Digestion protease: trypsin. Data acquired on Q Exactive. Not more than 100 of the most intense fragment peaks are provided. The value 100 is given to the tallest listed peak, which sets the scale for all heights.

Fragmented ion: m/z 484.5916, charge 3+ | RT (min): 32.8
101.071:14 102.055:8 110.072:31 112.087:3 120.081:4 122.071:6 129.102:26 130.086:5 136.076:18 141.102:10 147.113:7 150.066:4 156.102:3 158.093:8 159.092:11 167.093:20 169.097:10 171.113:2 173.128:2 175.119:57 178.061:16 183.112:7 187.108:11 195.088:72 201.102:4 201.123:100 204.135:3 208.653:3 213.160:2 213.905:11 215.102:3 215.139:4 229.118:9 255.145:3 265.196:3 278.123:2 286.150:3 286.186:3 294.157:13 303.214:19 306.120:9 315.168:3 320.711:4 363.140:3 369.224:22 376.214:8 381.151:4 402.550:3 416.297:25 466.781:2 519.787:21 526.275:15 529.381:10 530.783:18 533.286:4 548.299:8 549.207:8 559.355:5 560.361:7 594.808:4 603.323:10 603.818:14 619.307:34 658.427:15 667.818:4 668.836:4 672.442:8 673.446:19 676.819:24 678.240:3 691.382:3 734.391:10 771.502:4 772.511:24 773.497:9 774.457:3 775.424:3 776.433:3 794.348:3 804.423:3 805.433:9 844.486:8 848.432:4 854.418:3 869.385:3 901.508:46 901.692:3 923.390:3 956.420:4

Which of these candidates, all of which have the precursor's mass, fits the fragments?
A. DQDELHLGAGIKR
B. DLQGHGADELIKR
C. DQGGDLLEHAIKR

Best fit: B
Ion types: b and y; matched: 4 for A, 14 for B and 4 for C.

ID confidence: 0.99
Assignments:
m/z 101.071: imm Q
m/z 102.055: imm E
m/z 110.072: imm H
m/z 112.087: imm R-17
m/z 158.093: y1-17
m/z 175.119: y1
m/z 201.123: a2
m/z 208.653: y3^2
m/z 229.118: b2
m/z 265.196: y4^2
m/z 286.186: y2-17
m/z 303.214: y2
m/z 320.711: y5-18^2
m/z 381.151: internal HGAD
m/z 416.297: y3
m/z 519.787: y9^2
m/z 529.381: y4
m/z 548.299: y10^2
m/z 603.323: y11-18^2
m/z 603.818: y11-17^2
m/z 658.427: y5
m/z 794.348: b8
m/z 844.486: y7
m/z 901.508: y8
m/z 923.390: b9